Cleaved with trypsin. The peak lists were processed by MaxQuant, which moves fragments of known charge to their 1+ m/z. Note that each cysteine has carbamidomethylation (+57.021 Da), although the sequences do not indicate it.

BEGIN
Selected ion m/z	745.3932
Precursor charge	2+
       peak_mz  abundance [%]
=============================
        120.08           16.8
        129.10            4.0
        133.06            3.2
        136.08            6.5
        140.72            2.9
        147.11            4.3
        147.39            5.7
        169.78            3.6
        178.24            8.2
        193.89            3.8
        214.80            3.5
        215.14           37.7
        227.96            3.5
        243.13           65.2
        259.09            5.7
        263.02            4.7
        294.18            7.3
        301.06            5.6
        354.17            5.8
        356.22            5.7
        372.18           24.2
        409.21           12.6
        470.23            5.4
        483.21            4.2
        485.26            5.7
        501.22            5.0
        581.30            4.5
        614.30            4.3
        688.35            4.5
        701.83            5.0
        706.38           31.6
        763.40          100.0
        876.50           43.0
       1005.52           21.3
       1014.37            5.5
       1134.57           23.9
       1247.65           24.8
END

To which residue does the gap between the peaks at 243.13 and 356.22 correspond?
For a gap of 113.09, the match is leucine or isoleucine (L/I), with residue mass 113.08.

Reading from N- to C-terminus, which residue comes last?
K, that is, lysine.

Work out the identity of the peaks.
imm(F) at 120.08; y(1)-H2O at 129.10; y(1) at 147.11; a(2) at 215.14; b(2) at 243.13; internal EE at 259.09; y(2) at 294.18; internal ELE-H2O at 354.17; b(3) at 356.22; internal ELE at 372.18; y(3) at 409.21; b(4) at 485.26; internal ELEE at 501.22; b(5) at 614.30; y(6) at 706.38; y(7) at 763.40; y(9) at 1005.52; y(10) at 1134.57; y(11) at 1247.65

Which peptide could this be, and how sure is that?
IELEEIGPSIDFK (near certain, 99%)